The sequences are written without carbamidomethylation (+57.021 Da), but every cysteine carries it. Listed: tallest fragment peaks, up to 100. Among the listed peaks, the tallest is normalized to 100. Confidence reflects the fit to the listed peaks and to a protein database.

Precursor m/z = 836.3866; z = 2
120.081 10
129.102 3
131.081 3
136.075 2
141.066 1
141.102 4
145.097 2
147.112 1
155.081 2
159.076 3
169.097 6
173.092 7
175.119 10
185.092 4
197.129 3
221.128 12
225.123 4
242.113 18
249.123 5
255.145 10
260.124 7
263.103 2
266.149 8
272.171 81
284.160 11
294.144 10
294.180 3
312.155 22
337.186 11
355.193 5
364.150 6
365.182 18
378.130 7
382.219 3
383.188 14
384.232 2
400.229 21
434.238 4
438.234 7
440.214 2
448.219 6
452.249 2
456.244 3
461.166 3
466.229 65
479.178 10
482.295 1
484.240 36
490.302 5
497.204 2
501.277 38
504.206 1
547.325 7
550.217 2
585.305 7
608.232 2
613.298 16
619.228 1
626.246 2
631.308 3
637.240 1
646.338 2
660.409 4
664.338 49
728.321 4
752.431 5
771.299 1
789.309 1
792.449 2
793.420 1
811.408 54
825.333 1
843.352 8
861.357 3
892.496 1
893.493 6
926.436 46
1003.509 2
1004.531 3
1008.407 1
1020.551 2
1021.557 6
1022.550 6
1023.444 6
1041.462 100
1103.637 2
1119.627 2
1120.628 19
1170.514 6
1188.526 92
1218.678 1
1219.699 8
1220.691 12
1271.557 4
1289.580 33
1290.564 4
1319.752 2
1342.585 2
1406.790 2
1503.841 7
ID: (pyro)-ELSATFDDFYTQPR (leaning, 75%)
Neutral mass: 1670.759 Da
Annotated peaks: 120.081 [imm. F], 131.081 [internal SA-CO], 136.075 [imm. Y], 141.066 [internal SA-H2O], 145.097 [internal AT-CO], 155.081 [internal AT-H2O], 159.076 [internal SA], 173.092 [internal AT], 175.119 [y1], 197.129 [a2], 221.128 [internal TF-CO], 225.123 [b2], 242.113 [internal SAT-H2O], 249.123 [internal TF], 255.145 [y2-NH3], 260.124 [internal SAT], 263.103 [internal FD], 272.171 [y2], 284.160 [a3], 294.144 [b3-H2O], 312.155 [b3], 364.150 [internal TFD], 365.182 [b4-H2O], 378.130 [internal FDD], 382.219 [y3-H2O], 383.188 [b4], 400.229 [y3], 456.244 [a5], 466.229 [b5-H2O], 479.178 [internal TFDD], 484.240 [b5], 501.277 [y4], 613.298 [b6-H2O], 631.308 [b6], 664.338 [y5], 728.321 [b7-H2O], 811.408 [y6], 843.352 [b8-H2O], 861.357 [b8], 926.436 [y7], 1023.444 [y8-H2O], 1041.462 [y8], 1170.514 [y9-H2O], 1188.526 [y9], 1271.557 [y10-H2O], 1289.580 [y10]

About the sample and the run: The sample comes from Sordaria macrospora. Experimental condition: strain: R19027 (wild type); genotype: wild type; genome: PRJNA391581; material: mycelium; time: 7 days; medium: BMM liquid medium; method: trypsin digestion, pH 8. Proteolysis: trypsin.